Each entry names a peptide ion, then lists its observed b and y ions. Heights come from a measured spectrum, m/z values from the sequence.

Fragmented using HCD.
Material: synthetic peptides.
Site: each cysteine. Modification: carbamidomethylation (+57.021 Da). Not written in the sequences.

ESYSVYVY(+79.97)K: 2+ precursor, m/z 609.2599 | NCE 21
147.113	2	y1
217.082	7	b2
380.145	3	b3
390.142	19	y2
419.691	1	y6++
467.177	3	b4
489.211	24	y3
501.223	17	y7++
544.739	2	y8++
566.246	2	b5
652.274	100	y4
729.309	1	b6
751.343	23	y5
838.375	33	y6
1001.438	12	y7
1088.470	2	y8

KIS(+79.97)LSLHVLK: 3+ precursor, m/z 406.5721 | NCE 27
147.113	51	y1
242.186	9	b2
248.666	53	y4++
260.197	33	y2
305.208	11	y5++
348.724	14	y6++
359.265	46	y3
405.266	8	y7++
430.225	56	b7++
479.760	19	b8++
488.765	5	y8++
496.324	100	y4
536.302	5	b9++
545.307	5	y9++
609.301	7	b5
609.408	13	y5
696.440	25	y6
722.385	8	b6
809.524	3	y7
859.444	8	b7

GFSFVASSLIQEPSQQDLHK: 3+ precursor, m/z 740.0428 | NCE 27
147.113	5	y1
205.097	31	b2
284.172	5	y2
292.129	25	b3
397.256	5	y3
439.198	8	b4
476.746	15	y8++
512.283	5	y4
538.266	10	b5
605.297	10	y10++
609.303	3	b6
640.341	7	y5
661.839	19	y11++
718.381	10	y12++
761.897	15	y13++
805.413	42	y14++
840.931	100	y15++
855.432	5	y7
890.465	53	y16++
952.485	83	y8
964.000	20	y17++
1007.516	39	y18++
1009.535	3	b10
1081.527	24	y9
1137.594	2	b11
1209.586	24	y10
1266.636	3	b12
1322.670	12	y11

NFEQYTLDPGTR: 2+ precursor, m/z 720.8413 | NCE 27
175.119	11	y1
262.119	34	b2
391.161	27	b3
430.241	100	y4
519.220	10	b4
545.268	17	y5
658.352	13	y6
682.283	5	b5
759.400	33	y7
896.415	3	b7
922.463	33	y8
1011.442	3	b8
1050.521	26	y9
1179.564	15	y10

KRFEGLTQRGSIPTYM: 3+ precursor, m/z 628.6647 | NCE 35
150.058	83	y1
285.203	5	b2
313.122	65	y2
414.169	3	y3
511.222	17	y4
558.817	8	b9++
561.314	11	b4
587.328	5	b10++
630.844	38	b11++
687.386	100	b12++
735.912	5	b13++
786.436	84	b14++
832.468	13	b7
867.968	25	b15++

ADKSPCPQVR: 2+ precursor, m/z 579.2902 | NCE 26
175.119	3	y1
315.166	20	b3
378.695	5	y6++
402.198	37	b4
422.211	5	y7++
486.258	29	y8++
499.299	9	y4
543.772	6	y9++
756.382	100	y6
843.414	50	y7
983.461	2	b9

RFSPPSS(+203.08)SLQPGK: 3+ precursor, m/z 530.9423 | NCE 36
147.113	11	y1
204.134	21	y2
244.634	1	b4++
293.161	1	b5++
301.187	100	y3
304.177	2	b2
336.677	1	b6++
391.209	13	b3
429.246	1	y4
488.262	1	b4
629.362	2	y6
672.346	3	b6

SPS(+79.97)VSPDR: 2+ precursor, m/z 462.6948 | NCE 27
175.119	42	y1
185.092	62	b2
387.199	26	y3
419.179	100	y7++
474.231	88	y4
573.299	31	y5
740.297	31	y6

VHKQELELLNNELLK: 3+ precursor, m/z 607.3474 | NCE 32
147.113	24	y1
237.135	45	b2
260.197	24	y2
311.669	6	b5++
368.211	22	b6++
373.281	7	y3
432.732	18	b7++
489.274	29	b8++
502.324	6	y4
545.816	8	b9++
616.366	19	y5
622.331	6	b5
730.409	100	y6
735.415	26	b6
792.454	30	y13++
843.493	68	y7
864.457	19	b7
956.578	35	y8
977.541	14	b8
1085.620	12	y9

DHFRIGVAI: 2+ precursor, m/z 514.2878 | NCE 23
132.102	13	y1
203.139	26	y2
253.093	52	b2
302.207	2	y3
359.229	2	y4
363.688	6	b6++
400.162	8	b3
413.222	44	b7++
448.741	100	b8++
456.774	31	y8++
472.313	4	y5
556.263	7	b4
628.414	13	y6
669.347	5	b5
726.368	6	b6
775.482	54	y7
825.437	27	b7
896.474	17	b8

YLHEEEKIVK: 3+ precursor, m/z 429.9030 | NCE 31
147.113	37	y1
246.181	28	y2
277.155	7	b2
308.705	5	y5++
359.265	15	y3
414.214	14	b3
437.748	2	y7++
465.222	2	b7++
487.360	7	y4
506.277	100	y8++
521.764	3	b8++
543.256	6	b4
562.819	35	y9++
616.403	3	y5
672.299	10	b5
745.445	10	y6
801.341	8	b6
874.488	19	y7
929.436	5	b7

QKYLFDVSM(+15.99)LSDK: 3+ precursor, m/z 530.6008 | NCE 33
147.113	18	y1
257.161	3	b2
262.140	16	y2
305.149	2	y5++
348.665	9	y6++
349.172	38	y3
398.199	10	y7++
420.224	8	b3
462.256	38	y4
533.308	7	b4
585.789	1	y10++
609.291	25	y5
680.377	3	b5
696.323	100	y6
795.404	40	b6
894.472	2	b7
910.419	21	y8
1057.487	5	y9
1170.571	2	y10

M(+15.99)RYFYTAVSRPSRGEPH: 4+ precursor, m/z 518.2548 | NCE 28
156.077	29	y1
253.130	50	y2
398.211	7	y11+++
431.893	14	y12+++
439.697	7	b6++
511.760	7	y9++
561.294	29	y10++
596.813	64	y11++
606.630	100	b15+++
614.276	43	b4
638.981	36	b16+++
647.337	79	y12++
728.868	14	y13++
777.339	14	b5